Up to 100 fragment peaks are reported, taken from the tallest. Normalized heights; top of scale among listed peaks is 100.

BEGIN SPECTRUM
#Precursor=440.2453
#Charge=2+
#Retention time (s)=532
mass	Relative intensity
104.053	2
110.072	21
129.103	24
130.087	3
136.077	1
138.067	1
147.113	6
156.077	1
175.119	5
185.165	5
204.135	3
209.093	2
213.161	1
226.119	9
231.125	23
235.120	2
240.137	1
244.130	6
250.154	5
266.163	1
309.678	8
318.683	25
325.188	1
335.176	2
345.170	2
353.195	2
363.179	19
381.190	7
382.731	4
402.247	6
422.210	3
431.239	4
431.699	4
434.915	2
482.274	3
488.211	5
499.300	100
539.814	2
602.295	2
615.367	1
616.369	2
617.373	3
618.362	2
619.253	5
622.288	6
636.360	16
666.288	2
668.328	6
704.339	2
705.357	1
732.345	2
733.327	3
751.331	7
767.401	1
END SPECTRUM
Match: DKHPGVAR
Assignment confidence: 99%
Modifications: none | Formula: C37H62N14O11 | Theoretical neutral mass: 878.4722 Da | Precursor mass error: +4.3 ppm | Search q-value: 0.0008 | Observed mass: 878.476 Da | Cleavage: one end was not made by the enzyme | Residues whose order the peaks leave open: G5-A7
Peak annotations:
mz,ion
175.12,y1
402.25,y4
499.30,y5
250.15,y5(2+)
636.36,y6
318.68,y6(2+)
382.73,y7(2+)
244.13,b2
381.19,b3
482.27,y5-17
226.12,b2-18
363.18,b3-18
353.20,a3
431.24,p-18(2+)
235.12,int HP
266.16,int KH
325.19,int PGVA
110.07,immonium H

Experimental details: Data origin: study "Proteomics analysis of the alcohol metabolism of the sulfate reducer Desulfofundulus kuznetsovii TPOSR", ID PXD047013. Source organism: Desulfofundulus sp. TPOSR. Protease used: trypsin. MS/MS on Orbitrap Exploris 480, fragmentation by HCD.